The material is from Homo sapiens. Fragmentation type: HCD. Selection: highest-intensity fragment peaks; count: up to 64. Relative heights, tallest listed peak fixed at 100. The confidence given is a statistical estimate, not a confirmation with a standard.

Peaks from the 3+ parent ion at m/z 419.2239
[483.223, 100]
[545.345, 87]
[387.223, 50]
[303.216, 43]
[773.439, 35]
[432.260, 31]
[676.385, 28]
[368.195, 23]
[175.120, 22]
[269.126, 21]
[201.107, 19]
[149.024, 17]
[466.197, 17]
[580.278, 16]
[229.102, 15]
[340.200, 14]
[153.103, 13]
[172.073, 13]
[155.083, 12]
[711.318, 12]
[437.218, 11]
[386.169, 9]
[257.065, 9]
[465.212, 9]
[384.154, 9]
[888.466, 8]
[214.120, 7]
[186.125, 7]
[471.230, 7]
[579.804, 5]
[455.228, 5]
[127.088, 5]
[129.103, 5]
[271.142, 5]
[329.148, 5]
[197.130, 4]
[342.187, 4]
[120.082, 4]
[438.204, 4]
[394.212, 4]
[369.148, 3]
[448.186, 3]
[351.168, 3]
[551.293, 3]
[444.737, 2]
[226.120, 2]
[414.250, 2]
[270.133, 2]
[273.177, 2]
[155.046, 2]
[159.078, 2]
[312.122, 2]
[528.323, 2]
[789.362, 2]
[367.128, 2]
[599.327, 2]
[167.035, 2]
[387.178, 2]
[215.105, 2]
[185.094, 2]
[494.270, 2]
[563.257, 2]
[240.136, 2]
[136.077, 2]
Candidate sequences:
* PGNVDPMLEKR, probability 99%
Chemical formula: C53H90N16O17S | Precursor error: +8.6 ppm | Bonds covered: 10 of 10 | Organism: Homo sapiens | Measured neutral mass: 1254.650 Da | Stretches of unproven order: none
Fragment matches:
  127.09 a2
  155.08 b2
  172.07 internal GN
  175.12 y1
  186.13 internal NV-CO
  201.11 internal PM-CO
  214.12 internal NV
  215.11 internal VD
  229.10 internal PM
  269.13 b3
  271.14 internal GNV
  273.18 y4(2+)
  303.22 y2
  329.15 internal NVD
  340.20 a4
  342.19 internal PML
  351.17 b4-NH3
  368.20 b4
  386.17 internal GNVD
  387.22 y6(2+)
  414.25 y3-H2O
  432.26 y3
  444.74 y7(2+)
  455.23 a5
  465.21 b5-H2O
  466.20 b5-NH3
  471.23 internal PMLE
  483.22 b5
  494.27 y8(2+)
  528.32 y4-NH3
  545.35 y4
  551.29 y9(2+)
  579.80 y10(2+)
  580.28 b6
  599.33 internal PMLEK
  676.39 y5
  711.32 b7
  773.44 y6
  888.47 y7